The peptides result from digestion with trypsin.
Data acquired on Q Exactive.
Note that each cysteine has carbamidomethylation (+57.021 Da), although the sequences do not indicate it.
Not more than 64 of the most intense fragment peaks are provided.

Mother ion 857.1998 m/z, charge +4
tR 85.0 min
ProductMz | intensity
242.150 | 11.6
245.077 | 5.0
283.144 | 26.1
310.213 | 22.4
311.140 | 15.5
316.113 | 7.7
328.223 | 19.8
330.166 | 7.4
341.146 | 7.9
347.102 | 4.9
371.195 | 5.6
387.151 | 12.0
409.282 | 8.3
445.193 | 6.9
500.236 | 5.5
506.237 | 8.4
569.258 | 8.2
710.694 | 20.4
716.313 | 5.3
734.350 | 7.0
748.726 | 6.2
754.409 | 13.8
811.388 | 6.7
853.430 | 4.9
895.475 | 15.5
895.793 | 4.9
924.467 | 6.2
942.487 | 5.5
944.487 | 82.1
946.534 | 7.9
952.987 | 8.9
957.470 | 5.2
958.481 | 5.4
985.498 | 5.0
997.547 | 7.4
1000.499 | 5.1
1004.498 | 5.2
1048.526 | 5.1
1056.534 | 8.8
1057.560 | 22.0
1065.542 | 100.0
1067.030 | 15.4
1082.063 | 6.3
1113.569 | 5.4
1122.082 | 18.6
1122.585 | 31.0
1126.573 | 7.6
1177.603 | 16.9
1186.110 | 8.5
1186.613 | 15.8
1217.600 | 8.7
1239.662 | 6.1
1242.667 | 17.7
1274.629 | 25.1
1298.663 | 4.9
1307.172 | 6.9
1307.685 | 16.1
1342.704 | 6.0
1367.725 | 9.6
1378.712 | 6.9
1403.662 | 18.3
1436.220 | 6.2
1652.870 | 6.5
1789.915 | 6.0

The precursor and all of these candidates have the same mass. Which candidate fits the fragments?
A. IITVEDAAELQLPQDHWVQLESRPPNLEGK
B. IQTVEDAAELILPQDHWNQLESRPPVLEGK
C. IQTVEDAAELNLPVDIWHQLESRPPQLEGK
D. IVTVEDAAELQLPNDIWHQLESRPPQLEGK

Chosen: A (IITVEDAAELQLPQDHWVQLESRPPNLEGK). Ion types: b and y; matched: 20 for A, 9 for B, 2 for C and 0 for D.

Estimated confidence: near certain
Fragment assignments:
m/z 242.150: LQ internal
m/z 245.077: ED internal
m/z 310.213: b3-H2O
m/z 316.113: EDA internal
m/z 328.223: b3
m/z 330.166: TVE internal
m/z 341.146: PQD internal
m/z 371.195: ELQ internal
m/z 387.151: EDAA internal
m/z 409.282: b4-H2O
m/z 445.193: TVED internal
m/z 710.694: y18(3+)
m/z 754.409: y7
m/z 895.475: y15(2+)
m/z 924.467: b9-H2O
m/z 942.487: b9
m/z 944.487: y16-NH3(2+)
m/z 952.987: y16(2+)
m/z 957.470: y25(3+)
m/z 997.547: y9
m/z 1000.499: y26(3+)
m/z 1056.534: y18-H2O(2+)
m/z 1065.542: y18(2+)
m/z 1113.569: y19-NH3(2+)
m/z 1122.082: y19(2+)
m/z 1122.585: y19(2+) isotope
m/z 1126.573: y10
m/z 1177.603: y20-NH3(2+)
m/z 1186.110: y20(2+)
m/z 1186.613: y20(2+) isotope
m/z 1239.662: y11
m/z 1242.667: y21(2+)
m/z 1298.663: y22-NH3(2+)
m/z 1307.172: y22(2+)
m/z 1307.685: y22(2+) isotope
m/z 1342.704: y23(2+)
m/z 1367.725: y12
m/z 1652.870: y14
m/z 1789.915: y15